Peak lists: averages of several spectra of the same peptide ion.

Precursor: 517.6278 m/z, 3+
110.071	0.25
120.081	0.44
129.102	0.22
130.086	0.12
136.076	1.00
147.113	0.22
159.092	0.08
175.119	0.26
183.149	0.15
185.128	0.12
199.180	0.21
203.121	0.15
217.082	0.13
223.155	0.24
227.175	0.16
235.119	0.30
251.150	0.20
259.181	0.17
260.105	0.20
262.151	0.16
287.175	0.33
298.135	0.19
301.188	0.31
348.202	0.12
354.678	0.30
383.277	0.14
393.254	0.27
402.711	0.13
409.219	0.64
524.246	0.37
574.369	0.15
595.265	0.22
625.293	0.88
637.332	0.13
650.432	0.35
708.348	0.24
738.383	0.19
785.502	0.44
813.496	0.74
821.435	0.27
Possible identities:
1. LLRPLGYITDFSR | 99%
PTMs: none
Matched intensity: 55%
Bond coverage: 9 of 12
Protein: Cardiolipin synthase C (clsC, P75919)
Stretches of unproven order: P4-G6
Peak labels: y_1 at 175.119; y_2 at 262.151; y_3 at 409.219; y_4 at 524.246; y_5 at 625.293; y_6 at 738.383; b_2 at 227.175; b_3 at 383.277; b_6 at 650.432; b_7 at 813.496; a_2 at 199.180; a_7 at 785.502; int. TD at 217.082; imm F at 120.081; imm Y at 136.076

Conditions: Taxon: Escherichia coli. How were the ions fragmented? By HCD.